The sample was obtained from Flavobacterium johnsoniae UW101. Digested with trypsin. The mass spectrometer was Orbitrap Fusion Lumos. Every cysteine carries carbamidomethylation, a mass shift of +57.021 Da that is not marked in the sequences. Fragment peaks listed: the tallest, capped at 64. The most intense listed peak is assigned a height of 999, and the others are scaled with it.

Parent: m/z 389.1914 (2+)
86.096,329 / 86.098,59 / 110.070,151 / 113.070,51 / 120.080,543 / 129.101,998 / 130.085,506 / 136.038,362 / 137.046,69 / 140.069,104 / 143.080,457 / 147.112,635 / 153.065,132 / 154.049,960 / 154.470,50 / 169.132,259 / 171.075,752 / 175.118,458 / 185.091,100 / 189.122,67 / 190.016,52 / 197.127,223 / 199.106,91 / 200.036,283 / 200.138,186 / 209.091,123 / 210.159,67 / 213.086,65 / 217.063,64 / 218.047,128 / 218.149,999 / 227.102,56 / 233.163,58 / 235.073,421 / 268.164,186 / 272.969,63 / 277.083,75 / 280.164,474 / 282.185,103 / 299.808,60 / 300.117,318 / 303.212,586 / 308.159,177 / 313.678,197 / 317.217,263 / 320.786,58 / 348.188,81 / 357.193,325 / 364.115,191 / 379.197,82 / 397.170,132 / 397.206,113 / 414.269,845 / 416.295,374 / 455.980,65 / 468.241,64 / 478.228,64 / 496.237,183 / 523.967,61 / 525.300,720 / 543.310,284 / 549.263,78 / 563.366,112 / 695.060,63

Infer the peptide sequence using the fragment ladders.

At charge 2+, a precursor m/z of 389.1914 gives a neutral mass of 776.368 Da.

The y ions, taken from the C-terminus, build up from water plus a proton (19.018):
y1 147.112: +128.094 = K
y2 218.149: +71.037 = A
y3 317.217: +99.068 = V
y4 414.269: +97.052 = P
y5 543.310: +129.041 = E
Intact peptide (MH+) less the final y ion: 234.07 = tentatively M(+15.99) + S, order unknown

b series | from N-terminus | start H+ (1.007):
b2 235.073: +234.066 = tentatively M(+15.99) + S, order unknown
b3 364.115: +129.042 = E

These steps get as far as (234.066 Da)EPVAK, leaving the gaps open.

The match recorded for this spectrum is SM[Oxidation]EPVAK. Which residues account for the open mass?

234.066 Da is SM[Oxidation], whose residues add up to 234.067.
Calculated mass 776.374 Da; observed 776.368 Da.

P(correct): 0.99
Fragment matches: 129.101 = y1-H2O+; 130.085 = y1-NH3+; 147.112 = y1+; 171.075 = b2-CH4SO+; 200.138 = y2-H2O+; 217.063 = b2-H2O+; 218.149 = y2+; 235.073 = b2+; 268.164 = internal PVA; 300.117 = b3-CH4SO+; 317.217 = y3+; 357.193 = precursor-CH4SO++; 364.115 = b3+; 397.170 = b4-CH4SO+; 397.206 = internal EPVA; 414.269 = y4+; 496.237 = b5-CH4SO+; 525.300 = y5-H2O+; 543.310 = y5+